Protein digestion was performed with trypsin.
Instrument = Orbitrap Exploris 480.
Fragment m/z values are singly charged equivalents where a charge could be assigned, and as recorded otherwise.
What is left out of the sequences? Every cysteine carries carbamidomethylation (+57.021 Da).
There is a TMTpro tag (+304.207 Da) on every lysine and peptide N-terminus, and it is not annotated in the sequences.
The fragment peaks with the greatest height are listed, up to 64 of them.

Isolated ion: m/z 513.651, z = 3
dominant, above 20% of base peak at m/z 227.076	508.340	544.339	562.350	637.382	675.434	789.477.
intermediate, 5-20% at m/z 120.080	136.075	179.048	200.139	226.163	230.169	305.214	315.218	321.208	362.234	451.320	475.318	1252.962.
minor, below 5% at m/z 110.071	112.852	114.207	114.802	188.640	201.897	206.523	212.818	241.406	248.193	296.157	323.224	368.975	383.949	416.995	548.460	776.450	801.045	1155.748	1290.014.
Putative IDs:
1. GLSINLEGK (prob. 0.99)
PTMs: only the fixed ones
Formula: C56[13C]14H121N13[15N]4O20
Calculated mass: 1537.9325 Da
Bond coverage: 8 of 8
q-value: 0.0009
Neutral mass: 1537.931 Da
Order taken from the database: none
Annotation:
- 562.350: b3
- 508.340: y2
- 789.477: b5
- 675.434: b4
- 544.339: b3-H2O
- 637.382: y3
- 451.320: y1
- 475.318: b2
- 362.234: b1
- 305.214: whole tag
- 226.163: y1^2